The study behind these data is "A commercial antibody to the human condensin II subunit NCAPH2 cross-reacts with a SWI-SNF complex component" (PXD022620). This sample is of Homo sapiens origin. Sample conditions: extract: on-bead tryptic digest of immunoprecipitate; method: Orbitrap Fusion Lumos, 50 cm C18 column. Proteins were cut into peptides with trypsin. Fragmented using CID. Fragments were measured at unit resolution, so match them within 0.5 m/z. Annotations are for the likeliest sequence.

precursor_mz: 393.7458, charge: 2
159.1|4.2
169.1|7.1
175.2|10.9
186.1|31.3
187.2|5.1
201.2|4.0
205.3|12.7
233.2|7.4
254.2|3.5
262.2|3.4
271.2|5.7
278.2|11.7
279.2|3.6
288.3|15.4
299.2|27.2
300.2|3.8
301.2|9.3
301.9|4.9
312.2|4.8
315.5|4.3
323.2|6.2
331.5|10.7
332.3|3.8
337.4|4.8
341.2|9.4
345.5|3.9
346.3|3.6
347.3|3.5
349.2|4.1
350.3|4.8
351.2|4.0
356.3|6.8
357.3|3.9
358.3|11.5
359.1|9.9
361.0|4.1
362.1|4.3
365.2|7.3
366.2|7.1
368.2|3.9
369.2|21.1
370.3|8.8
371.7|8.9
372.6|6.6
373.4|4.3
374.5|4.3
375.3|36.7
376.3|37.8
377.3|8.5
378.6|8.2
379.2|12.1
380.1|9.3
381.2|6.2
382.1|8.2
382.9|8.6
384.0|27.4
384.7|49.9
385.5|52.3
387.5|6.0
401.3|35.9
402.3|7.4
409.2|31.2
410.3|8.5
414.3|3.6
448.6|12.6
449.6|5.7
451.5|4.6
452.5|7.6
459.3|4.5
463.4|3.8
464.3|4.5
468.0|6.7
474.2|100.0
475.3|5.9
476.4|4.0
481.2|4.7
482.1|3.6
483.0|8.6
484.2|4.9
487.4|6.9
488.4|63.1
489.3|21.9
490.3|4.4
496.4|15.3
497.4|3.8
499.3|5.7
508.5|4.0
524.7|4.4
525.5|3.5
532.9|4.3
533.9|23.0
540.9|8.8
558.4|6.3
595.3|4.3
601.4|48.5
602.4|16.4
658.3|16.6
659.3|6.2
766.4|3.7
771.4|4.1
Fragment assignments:
| m/z | ion |
|---|---|
| 175.2 | y1+ +R |
| 288.3 | y2+ +L |
| 401.3 | y3+ +L |
| 488.4 | y4+ +S |
| 601.4 | y5+ +L |
| 301.2 | y5++ |
| 186.1 | b2+ +AN |
| 299.2 | b3+ +L |
| 499.3 | b5+ +SL |
| 169.1 | b2-NH3+ |
| 368.2 | b4-H2O+ |
| 369.2 | b4-NH3+ |
| 358.3 | y6++ or a4+ |
| 384.7 | parent-H2O++ |
| 402.3 | y3+ isotope |
| 489.3 | y4+ isotope |
| 602.4 | y5+ isotope |
Candidate: ANLSLLR
Confidence in the match: probable, 90%
PTMs: none
Molecular formula: C34H63N11O10
Calculated mass: 785.4759 Da
Precursor mass error: +1.4 ppm
Explained intensity: 33%
Backbone bonds with an ion: 5 of 6
Residues whose order the peaks leave open: A1-N2